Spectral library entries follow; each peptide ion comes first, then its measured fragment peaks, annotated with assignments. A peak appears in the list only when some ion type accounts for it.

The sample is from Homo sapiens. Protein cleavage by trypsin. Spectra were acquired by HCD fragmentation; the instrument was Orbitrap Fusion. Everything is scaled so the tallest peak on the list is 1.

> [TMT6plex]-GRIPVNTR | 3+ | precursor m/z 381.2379
	moz: 158.092; rel: 0.354; assignment: y1-17
	moz: 175.118; rel: 1.000; assignment: y1
	moz: 222.149; rel: 0.309; assignment: b2^2
	moz: 230.169; rel: 0.872; assignment: tag ion
	moz: 390.209; rel: 0.188; assignment: y3
	moz: 426.265; rel: 0.225; assignment: b2-17
	moz: 433.771; rel: 0.082; assignment: b6^2
	moz: 489.272; rel: 0.177; assignment: y4
	moz: 539.348; rel: 0.202; assignment: b3-17
	moz: 586.324; rel: 0.354; assignment: y5
Reliability: 99%

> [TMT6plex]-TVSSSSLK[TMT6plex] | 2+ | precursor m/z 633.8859
	moz: 230.169; rel: 1.000; assignment: tag ion
	moz: 303.221; rel: 0.147; assignment: a1
	moz: 331.217; rel: 0.461; assignment: b1
	moz: 376.275; rel: 0.383; assignment: y1
	moz: 402.290; rel: 0.094; assignment: a2
	moz: 412.273; rel: 0.042; assignment: b2-18
	moz: 430.286; rel: 0.201; assignment: b2
	moz: 489.362; rel: 0.117; assignment: y2
	moz: 517.316; rel: 0.134; assignment: b3
	moz: 576.390; rel: 0.130; assignment: y3
	moz: 604.350; rel: 0.094; assignment: b4
	moz: 624.877; rel: 0.144; assignment: prec-18^2
	moz: 663.416; rel: 0.120; assignment: y4
	moz: 673.366; rel: 0.053; assignment: b5-18
	moz: 691.375; rel: 0.137; assignment: b5
	moz: 750.445; rel: 0.202; assignment: y5
	moz: 760.400; rel: 0.069; assignment: b6-18
	moz: 778.415; rel: 0.168; assignment: b6
	moz: 837.484; rel: 0.344; assignment: y6
	moz: 863.498; rel: 0.057; assignment: a7
	moz: 873.479; rel: 0.049; assignment: b7-18
	moz: 891.490; rel: 0.086; assignment: b7
	moz: 936.556; rel: 0.203; assignment: y7
Reliability: 99%

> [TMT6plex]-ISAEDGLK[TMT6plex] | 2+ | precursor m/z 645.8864
	moz: 230.170; rel: 1.000; assignment: tag ion
	moz: 315.259; rel: 0.336; assignment: a1
	moz: 343.253; rel: 0.269; assignment: b1
	moz: 376.275; rel: 0.270; assignment: y1
	moz: 430.285; rel: 0.150; assignment: b2
	moz: 473.331; rel: 0.037; assignment: a3
	moz: 489.360; rel: 0.051; assignment: y2
	moz: 501.322; rel: 0.076; assignment: b3
	moz: 546.380; rel: 0.565; assignment: y3
	moz: 602.369; rel: 0.033; assignment: a4
	moz: 630.367; rel: 0.115; assignment: b4
	moz: 636.880; rel: 0.080; assignment: prec-18^2
	moz: 661.405; rel: 0.111; assignment: y4
	moz: 745.390; rel: 0.385; assignment: b5
	moz: 861.487; rel: 0.101; assignment: y6
	moz: 887.499; rel: 0.070; assignment: a7
	moz: 915.492; rel: 0.072; assignment: b7
	moz: 948.519; rel: 0.368; assignment: y7
Reliability: 99%

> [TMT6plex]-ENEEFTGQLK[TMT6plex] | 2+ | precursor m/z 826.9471
	moz: 120.080; rel: 0.320; assignment: immonium F
	moz: 230.169; rel: 1.000; assignment: tag ion
	moz: 331.218; rel: 0.059; assignment: a1
	moz: 359.211; rel: 0.098; assignment: b1
	moz: 376.276; rel: 0.166; assignment: y1
	moz: 602.299; rel: 0.050; assignment: b3
	moz: 674.438; rel: 0.054; assignment: y4
	moz: 731.340; rel: 0.093; assignment: b4
	moz: 878.401; rel: 0.057; assignment: b5
	moz: 1164.527; rel: 0.066; assignment: b8
Reliability: 99%

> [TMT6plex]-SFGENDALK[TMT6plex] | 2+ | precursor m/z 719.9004
	moz: 230.170; rel: 1.000; assignment: tag ion
	moz: 289.206; rel: 0.089; assignment: a1
	moz: 317.202; rel: 0.232; assignment: b1
	moz: 376.275; rel: 0.410; assignment: y1
	moz: 436.275; rel: 0.063; assignment: a2
	moz: 464.270; rel: 0.064; assignment: b2
	moz: 489.361; rel: 0.097; assignment: y2
	moz: 521.289; rel: 0.052; assignment: b3
	moz: 560.397; rel: 0.279; assignment: y3
	moz: 622.339; rel: 0.073; assignment: a4
	moz: 650.334; rel: 0.106; assignment: b4
	moz: 675.422; rel: 0.060; assignment: y4
	moz: 710.889; rel: 0.064; assignment: prec-18^2
	moz: 711.394; rel: 0.086; assignment: prec-17^2
	moz: 764.384; rel: 0.074; assignment: b5
	moz: 789.466; rel: 0.052; assignment: y5
	moz: 879.404; rel: 0.345; assignment: b6
	moz: 950.435; rel: 0.144; assignment: b7
	moz: 975.532; rel: 0.077; assignment: y7
	moz: 1063.531; rel: 0.124; assignment: b8
	moz: 1122.600; rel: 0.085; assignment: y8
Reliability: 99%